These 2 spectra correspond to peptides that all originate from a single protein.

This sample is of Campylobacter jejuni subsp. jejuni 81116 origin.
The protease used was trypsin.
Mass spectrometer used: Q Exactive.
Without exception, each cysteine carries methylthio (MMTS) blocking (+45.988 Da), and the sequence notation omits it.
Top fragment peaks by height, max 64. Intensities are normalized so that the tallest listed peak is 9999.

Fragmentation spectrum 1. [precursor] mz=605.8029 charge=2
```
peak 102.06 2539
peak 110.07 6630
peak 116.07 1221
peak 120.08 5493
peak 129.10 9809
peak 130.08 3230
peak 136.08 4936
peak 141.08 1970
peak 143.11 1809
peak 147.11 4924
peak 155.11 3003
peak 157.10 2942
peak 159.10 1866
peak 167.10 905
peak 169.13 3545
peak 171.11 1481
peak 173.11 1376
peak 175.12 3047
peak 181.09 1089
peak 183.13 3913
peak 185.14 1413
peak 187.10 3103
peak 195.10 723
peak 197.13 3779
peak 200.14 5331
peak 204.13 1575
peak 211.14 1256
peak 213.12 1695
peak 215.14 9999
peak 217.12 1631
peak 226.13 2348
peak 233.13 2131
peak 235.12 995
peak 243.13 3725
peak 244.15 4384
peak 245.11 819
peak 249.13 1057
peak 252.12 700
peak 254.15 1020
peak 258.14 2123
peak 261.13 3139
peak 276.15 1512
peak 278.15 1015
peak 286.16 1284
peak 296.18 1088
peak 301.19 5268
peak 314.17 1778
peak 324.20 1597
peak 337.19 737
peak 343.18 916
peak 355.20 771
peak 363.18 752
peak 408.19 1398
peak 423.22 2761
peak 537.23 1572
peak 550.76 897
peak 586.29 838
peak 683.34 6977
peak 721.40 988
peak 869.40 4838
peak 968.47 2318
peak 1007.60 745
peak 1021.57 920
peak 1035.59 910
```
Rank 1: ELVGEPYFEK
Confidence: very high
Interpreted peaks:
```
peak 102.06 2539 (a1)
peak 110.07 6630 (unassigned)
peak 116.07 1221 (unassigned)
peak 120.08 5493 (F immonium)
peak 129.10 9809 (unassigned)
peak 130.08 3230 (unassigned)
peak 136.08 4936 (Y immonium)
peak 141.08 1970 (unassigned)
peak 143.11 1809 (unassigned)
peak 147.11 4924 (unassigned)
peak 155.11 3003 (unassigned)
peak 157.10 2942 (unassigned)
peak 159.10 1866 (unassigned)
peak 167.10 905 (unassigned)
peak 169.13 3545 (unassigned)
peak 171.11 1481 (unassigned)
peak 173.11 1376 (unassigned)
peak 175.12 3047 (unassigned)
peak 181.09 1089 (unassigned)
peak 183.13 3913 (unassigned)
peak 185.14 1413 (unassigned)
peak 187.10 3103 (unassigned)
peak 195.10 723 (unassigned)
peak 197.13 3779 (unassigned)
peak 200.14 5331 (unassigned)
peak 204.13 1575 (unassigned)
peak 211.14 1256 (unassigned)
peak 213.12 1695 (unassigned)
peak 215.14 9999 (a2)
peak 217.12 1631 (unassigned)
peak 226.13 2348 (unassigned)
peak 233.13 2131 (unassigned)
peak 235.12 995 (unassigned)
peak 243.13 3725 (b2)
peak 244.15 4384 (unassigned)
peak 245.11 819 (unassigned)
peak 249.13 1057 (unassigned)
peak 252.12 700 (unassigned)
peak 254.15 1020 (unassigned)
peak 258.14 2123 (y2-H2O)
peak 261.13 3139 (unassigned)
peak 276.15 1512 (unassigned)
peak 278.15 1015 (unassigned)
peak 286.16 1284 (unassigned)
peak 296.18 1088 (unassigned)
peak 301.19 5268 (unassigned)
peak 314.17 1778 (unassigned)
peak 324.20 1597 (unassigned)
peak 337.19 737 (unassigned)
peak 343.18 916 (unassigned)
peak 355.20 771 (unassigned)
peak 363.18 752 (unassigned)
peak 408.19 1398 (int PYF)
peak 423.22 2761 (y3)
peak 537.23 1572 (int EPYF)
peak 550.76 897 (unassigned)
peak 586.29 838 (y4)
peak 683.34 6977 (y5)
peak 721.40 988 (unassigned)
peak 869.40 4838 (y7)
peak 968.47 2318 (y8)
peak 1007.60 745 (unassigned)
peak 1021.57 920 (unassigned)
peak 1035.59 910 (unassigned)
```

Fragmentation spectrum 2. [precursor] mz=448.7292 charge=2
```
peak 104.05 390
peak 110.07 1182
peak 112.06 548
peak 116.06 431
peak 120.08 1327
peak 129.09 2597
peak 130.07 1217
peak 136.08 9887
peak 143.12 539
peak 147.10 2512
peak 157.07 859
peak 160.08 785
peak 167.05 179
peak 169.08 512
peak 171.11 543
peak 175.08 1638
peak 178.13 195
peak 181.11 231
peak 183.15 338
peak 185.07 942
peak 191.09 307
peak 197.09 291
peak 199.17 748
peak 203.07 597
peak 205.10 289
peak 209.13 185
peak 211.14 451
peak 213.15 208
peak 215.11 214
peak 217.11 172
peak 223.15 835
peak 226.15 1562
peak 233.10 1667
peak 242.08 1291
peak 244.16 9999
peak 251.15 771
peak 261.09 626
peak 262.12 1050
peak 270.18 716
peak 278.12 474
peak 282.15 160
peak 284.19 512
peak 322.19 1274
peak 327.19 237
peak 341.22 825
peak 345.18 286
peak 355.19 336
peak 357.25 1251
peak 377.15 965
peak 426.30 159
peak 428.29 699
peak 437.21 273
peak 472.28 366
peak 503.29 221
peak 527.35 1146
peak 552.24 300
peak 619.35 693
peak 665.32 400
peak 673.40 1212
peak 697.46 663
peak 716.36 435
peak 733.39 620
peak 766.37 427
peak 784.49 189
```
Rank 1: YNFDLPK
Confidence: very high
Interpreted peaks:
```
peak 104.05 390 (unassigned)
peak 110.07 1182 (unassigned)
peak 112.06 548 (unassigned)
peak 116.06 431 (unassigned)
peak 120.08 1327 (F immonium)
peak 129.09 2597 (unassigned)
peak 130.07 1217 (unassigned)
peak 136.08 9887 (Y immonium)
peak 143.12 539 (unassigned)
peak 147.10 2512 (unassigned)
peak 157.07 859 (unassigned)
peak 160.08 785 (unassigned)
peak 167.05 179 (unassigned)
peak 169.08 512 (unassigned)
peak 171.11 543 (unassigned)
peak 175.08 1638 (unassigned)
peak 178.13 195 (unassigned)
peak 181.11 231 (unassigned)
peak 183.15 338 (unassigned)
peak 185.07 942 (unassigned)
peak 191.09 307 (unassigned)
peak 197.09 291 (unassigned)
peak 199.17 748 (unassigned)
peak 203.07 597 (unassigned)
peak 205.10 289 (unassigned)
peak 209.13 185 (unassigned)
peak 211.14 451 (int LP)
peak 213.15 208 (unassigned)
peak 215.11 214 (unassigned)
peak 217.11 172 (unassigned)
peak 223.15 835 (unassigned)
peak 226.15 1562 (unassigned)
peak 233.10 1667 (unassigned)
peak 242.08 1291 (unassigned)
peak 244.16 9999 (y2)
peak 251.15 771 (unassigned)
peak 261.09 626 (b2-NH3)
peak 262.12 1050 (unassigned)
peak 270.18 716 (unassigned)
peak 278.12 474 (b2)
peak 282.15 160 (unassigned)
peak 284.19 512 (unassigned)
peak 322.19 1274 (unassigned)
peak 327.19 237 (unassigned)
peak 341.22 825 (unassigned)
peak 345.18 286 (unassigned)
peak 355.19 336 (unassigned)
peak 357.25 1251 (y3)
peak 377.15 965 (int NFD)
peak 426.30 159 (unassigned)
peak 428.29 699 (unassigned)
peak 437.21 273 (unassigned)
peak 472.28 366 (y4)
peak 503.29 221 (unassigned)
peak 527.35 1146 (unassigned)
peak 552.24 300 (unassigned)
peak 619.35 693 (y5)
peak 665.32 400 (unassigned)
peak 673.40 1212 (unassigned)
peak 697.46 663 (unassigned)
peak 716.36 435 (y6-NH3)
peak 733.39 620 (y6)
peak 766.37 427 (unassigned)
peak 784.49 189 (unassigned)
```

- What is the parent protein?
  Trigger factor (tig, A8FJZ4).

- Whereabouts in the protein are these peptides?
  ELVGEPYFEK (88-97), YNFDLPK (305-311).

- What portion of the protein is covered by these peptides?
  Coverage: 17 of 444 residues, 4%.